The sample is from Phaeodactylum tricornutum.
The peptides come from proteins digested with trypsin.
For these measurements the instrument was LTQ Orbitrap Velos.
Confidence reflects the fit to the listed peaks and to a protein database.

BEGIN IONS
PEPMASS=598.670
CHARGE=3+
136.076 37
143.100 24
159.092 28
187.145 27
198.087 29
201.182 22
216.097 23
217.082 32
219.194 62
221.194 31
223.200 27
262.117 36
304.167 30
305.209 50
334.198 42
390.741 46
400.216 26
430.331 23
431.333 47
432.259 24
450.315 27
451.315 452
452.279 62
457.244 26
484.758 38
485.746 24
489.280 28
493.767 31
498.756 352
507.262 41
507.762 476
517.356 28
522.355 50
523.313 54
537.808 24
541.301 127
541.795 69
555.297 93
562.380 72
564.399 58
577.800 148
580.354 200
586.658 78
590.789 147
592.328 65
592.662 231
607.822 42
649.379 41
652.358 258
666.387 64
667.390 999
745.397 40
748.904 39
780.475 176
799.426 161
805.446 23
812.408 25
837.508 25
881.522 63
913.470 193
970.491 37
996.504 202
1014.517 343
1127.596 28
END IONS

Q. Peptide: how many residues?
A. It contains 10 residues.

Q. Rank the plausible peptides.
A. (itraq8)-FAEFNTLSEK(itraq8) - 99%

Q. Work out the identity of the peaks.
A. 667.390 y3, 451.315 y1, 1014.517 b6, 652.358 b3, 592.662 precursor-H2O^3, 996.504 b6-H2O, 580.354 y2, 913.470 b5, 780.475 y4, 799.426 b4, 881.522 y5, 452.279 b1, 523.313 b2, 305.209 cleaved tag, 390.741 y4^2, 334.198 y3^2, 649.379 y3-H2O, 262.117 internal FN, 217.082 internal SE, 198.087 internal NT-H2O, 489.280 y6-H2O^2, 1127.596 b7, 432.259 y5-H2O^2, 216.097 internal NT

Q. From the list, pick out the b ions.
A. b1, b2, b3, b4, b5, b6 and b7.

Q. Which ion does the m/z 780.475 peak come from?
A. The ion y4 gives the peak at m/z 780.475; it corresponds to the last 4 residues (LSEK), charge 1+.